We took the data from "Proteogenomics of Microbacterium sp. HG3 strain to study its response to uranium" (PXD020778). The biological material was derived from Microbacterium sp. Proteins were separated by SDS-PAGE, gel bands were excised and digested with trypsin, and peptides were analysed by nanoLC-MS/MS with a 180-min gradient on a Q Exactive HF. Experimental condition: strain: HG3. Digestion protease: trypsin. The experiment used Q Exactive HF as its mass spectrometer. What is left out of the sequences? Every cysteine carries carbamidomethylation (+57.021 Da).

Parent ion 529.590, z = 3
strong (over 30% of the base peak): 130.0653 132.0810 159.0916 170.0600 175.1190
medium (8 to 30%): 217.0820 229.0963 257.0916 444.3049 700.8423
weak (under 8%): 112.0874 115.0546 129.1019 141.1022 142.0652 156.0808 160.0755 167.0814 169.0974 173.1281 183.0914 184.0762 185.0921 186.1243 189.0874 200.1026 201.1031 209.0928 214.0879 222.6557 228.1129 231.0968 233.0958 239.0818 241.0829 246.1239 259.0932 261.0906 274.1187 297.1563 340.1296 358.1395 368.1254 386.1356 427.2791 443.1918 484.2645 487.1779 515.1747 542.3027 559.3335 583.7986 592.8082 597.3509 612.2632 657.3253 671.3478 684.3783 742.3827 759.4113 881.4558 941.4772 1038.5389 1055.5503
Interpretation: WSEEPAQAEDIRR
Conf.: near certain
Modifications: none; Elemental formula: C67H103N21O24; Calculated mass: 1585.7485 Da; Matched intensity: 42%; Bond coverage: 8 of 12; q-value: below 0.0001; Precursor neutral mass: 1585.748 Da; Order not fixed by the main ion series: P5-Q7, A8-E9, I11-R12
Identified fragments:
y1	175.1190
y3	444.3049
y3(2+)	222.6557
y4	559.3335
y6	759.4113
y9	1055.5503
y10(2+)	592.8082
y11(2+)	657.3253
y12(2+)	700.8423
b2	274.1187
y3-NH3	427.2791
y4-NH3	542.3027
y5-NH3	671.3478
y6-NH3	742.3827
y8-NH3	941.4772
y9-NH3	1038.5389
y10-H2O(2+)	583.7986
a2	246.1239
int PAQ	297.1563
int PAQAED	612.2632
immonium R-NH3	112.0874
immonium W	159.0916